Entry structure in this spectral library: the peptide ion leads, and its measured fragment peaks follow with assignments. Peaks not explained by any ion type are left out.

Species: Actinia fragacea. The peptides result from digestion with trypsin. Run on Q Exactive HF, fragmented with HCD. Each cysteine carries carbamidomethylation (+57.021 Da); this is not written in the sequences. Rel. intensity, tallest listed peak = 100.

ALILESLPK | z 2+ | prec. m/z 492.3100
[
mass_to_charge:102.055; ab:17; ann:Imm-E
mass_to_charge:129.102; ab:40; ann:y1-H2O
mass_to_charge:130.086; ab:18; ann:y1-NH3
mass_to_charge:147.112; ab:42; ann:y1
mass_to_charge:157.133; ab:100; ann:a2
mass_to_charge:185.128; ab:56; ann:b2
mass_to_charge:226.154; ab:14; ann:y2-H2O
mass_to_charge:244.165; ab:85; ann:y2
mass_to_charge:298.211; ab:10; ann:b3
mass_to_charge:312.153; ab:12; ann:internal LES-H2O
mass_to_charge:330.164; ab:14; ann:internal LES
mass_to_charge:357.249; ab:10; ann:y3
mass_to_charge:443.248; ab:10; ann:internal ILES
mass_to_charge:444.280; ab:16; ann:y4
mass_to_charge:573.320; ab:30; ann:y5
mass_to_charge:686.403; ab:62; ann:y6
mass_to_charge:799.489; ab:48; ann:y7
]
Confidence in the match: 99%

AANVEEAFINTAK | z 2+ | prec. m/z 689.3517
[
mass_to_charge:115.086; ab:21; ann:a2
mass_to_charge:120.080; ab:19; ann:Imm-F
mass_to_charge:129.102; ab:16; ann:y1-H2O
mass_to_charge:143.081; ab:41; ann:b2
mass_to_charge:147.112; ab:17; ann:y1
mass_to_charge:186.087; ab:15; ann:internal AN
mass_to_charge:186.123; ab:47; ann:internal NV-CO
mass_to_charge:201.122; ab:10; ann:y2-NH3
mass_to_charge:214.118; ab:27; ann:internal NV
mass_to_charge:218.149; ab:13; ann:y2
mass_to_charge:229.117; ab:9; ann:internal VE
mass_to_charge:257.123; ab:100; ann:b3
mass_to_charge:287.134; ab:44; ann:internal NTA
mass_to_charge:319.196; ab:15; ann:y3
mass_to_charge:328.196; ab:31; ann:a4
mass_to_charge:330.127; ab:8; ann:internal EEA
mass_to_charge:343.161; ab:10; ann:internal NVE
mass_to_charge:356.192; ab:16; ann:b4
mass_to_charge:415.231; ab:9; ann:y4-H2O
mass_to_charge:433.238; ab:46; ann:y4
mass_to_charge:546.323; ab:26; ann:y5
mass_to_charge:693.389; ab:33; ann:y6
mass_to_charge:764.427; ab:42; ann:y7
mass_to_charge:875.457; ab:9; ann:y8-H2O
mass_to_charge:893.468; ab:60; ann:y8
mass_to_charge:1004.497; ab:15; ann:y9-H2O
mass_to_charge:1022.510; ab:100; ann:y9
mass_to_charge:1121.579; ab:26; ann:y10
]
Confidence in the match: 99%

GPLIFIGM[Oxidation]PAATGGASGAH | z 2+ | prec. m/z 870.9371
[
mass_to_charge:110.071; ab:11; ann:Imm-H
mass_to_charge:120.080; ab:7; ann:Imm-F
mass_to_charge:127.086; ab:11; ann:a2
mass_to_charge:155.081; ab:33; ann:b2
mass_to_charge:156.076; ab:26; ann:y1
mass_to_charge:183.148; ab:6; ann:internal PL-CO
mass_to_charge:211.143; ab:11; ann:internal PL
mass_to_charge:230.113; ab:6; ann:internal ATG
mass_to_charge:240.170; ab:16; ann:a3
mass_to_charge:261.159; ab:10; ann:internal IF
mass_to_charge:268.164; ab:78; ann:b3
mass_to_charge:324.226; ab:6; ann:internal PLI
mass_to_charge:353.253; ab:34; ann:a4
mass_to_charge:371.165; ab:9; ann:y4
mass_to_charge:381.248; ab:22; ann:b4
mass_to_charge:442.204; ab:6; ann:y5
mass_to_charge:465.213; ab:5; ann:internal FIGM[Oxidation]
mass_to_charge:499.222; ab:8; ann:y6
mass_to_charge:500.321; ab:26; ann:a5
mass_to_charge:528.315; ab:21; ann:b5
mass_to_charge:556.245; ab:20; ann:y7
mass_to_charge:613.404; ab:13; ann:a6
mass_to_charge:641.398; ab:9; ann:b6
mass_to_charge:657.292; ab:19; ann:y8
mass_to_charge:728.325; ab:18; ann:y9
mass_to_charge:781.457; ab:8; ann:b8-CH4SO
mass_to_charge:799.362; ab:5; ann:y10
mass_to_charge:838.934; ab:5; ann:precursor-CH4SO(2+)
mass_to_charge:878.404; ab:10; ann:y11-H2O
mass_to_charge:896.417; ab:100; ann:y11
mass_to_charge:979.450; ab:10; ann:y12-CH4SO
mass_to_charge:1036.477; ab:44; ann:y13-CH4SO
mass_to_charge:1043.450; ab:8; ann:y12
mass_to_charge:1100.473; ab:55; ann:y13
mass_to_charge:1149.557; ab:23; ann:y14-CH4SO
mass_to_charge:1213.559; ab:26; ann:y14
mass_to_charge:1296.629; ab:22; ann:y15-CH4SO
mass_to_charge:1360.626; ab:28; ann:y15
]
Confidence in the match: 99%

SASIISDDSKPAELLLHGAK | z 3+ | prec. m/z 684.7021
[
mass_to_charge:102.055; ab:13; ann:Imm-E
mass_to_charge:110.071; ab:37; ann:Imm-H
mass_to_charge:129.102; ab:64; ann:y1-H2O
mass_to_charge:130.086; ab:15; ann:y1-NH3
mass_to_charge:131.081; ab:51; ann:a2
mass_to_charge:147.112; ab:29; ann:y1
mass_to_charge:159.076; ab:46; ann:b2
mass_to_charge:201.086; ab:13; ann:internal AE
mass_to_charge:201.122; ab:34; ann:y2-NH3
mass_to_charge:203.065; ab:13; ann:internal SD
mass_to_charge:216.133; ab:12; ann:internal SK
mass_to_charge:228.097; ab:32; ann:b3-H2O
mass_to_charge:246.107; ab:35; ann:b3
mass_to_charge:275.170; ab:15; ann:y3
mass_to_charge:313.185; ab:22; ann:internal SKP
mass_to_charge:331.196; ab:12; ann:a4
mass_to_charge:341.180; ab:33; ann:b4-H2O
mass_to_charge:359.190; ab:14; ann:b4
mass_to_charge:405.122; ab:16; ann:internal SDDS
mass_to_charge:412.227; ab:19; ann:y4
mass_to_charge:525.310; ab:13; ann:y5
mass_to_charge:747.392; ab:16; ann:y14(2+)
mass_to_charge:790.914; ab:51; ann:y15(2+)
mass_to_charge:847.456; ab:53; ann:y16(2+)
mass_to_charge:903.993; ab:13; ann:y17(2+)
mass_to_charge:947.512; ab:20; ann:y18(2+)
mass_to_charge:1048.609; ab:100; ann:y10
]
Confidence in the match: 99%

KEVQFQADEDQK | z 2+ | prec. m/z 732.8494
[
mass_to_charge:101.071; ab:16; ann:Imm-Q
mass_to_charge:129.103; ab:100; ann:y1-H2O
mass_to_charge:130.086; ab:10; ann:y1-NH3
mass_to_charge:147.113; ab:24; ann:y1
mass_to_charge:240.135; ab:35; ann:b2-H2O
mass_to_charge:257.161; ab:18; ann:y2-H2O
mass_to_charge:258.145; ab:34; ann:b2
mass_to_charge:275.171; ab:25; ann:y2
mass_to_charge:357.212; ab:16; ann:b3
mass_to_charge:519.242; ab:11; ann:y4
mass_to_charge:705.301; ab:22; ann:y6
mass_to_charge:724.343; ab:13; ann:precursor-NH3(2+)
mass_to_charge:816.329; ab:10; ann:y7-NH3
mass_to_charge:833.359; ab:11; ann:y7
mass_to_charge:946.456; ab:11; ann:b8
mass_to_charge:980.429; ab:29; ann:y8
mass_to_charge:1091.455; ab:14; ann:y9-NH3
mass_to_charge:1190.540; ab:33; ann:b10
mass_to_charge:1207.556; ab:30; ann:y10
]
Confidence in the match: 99%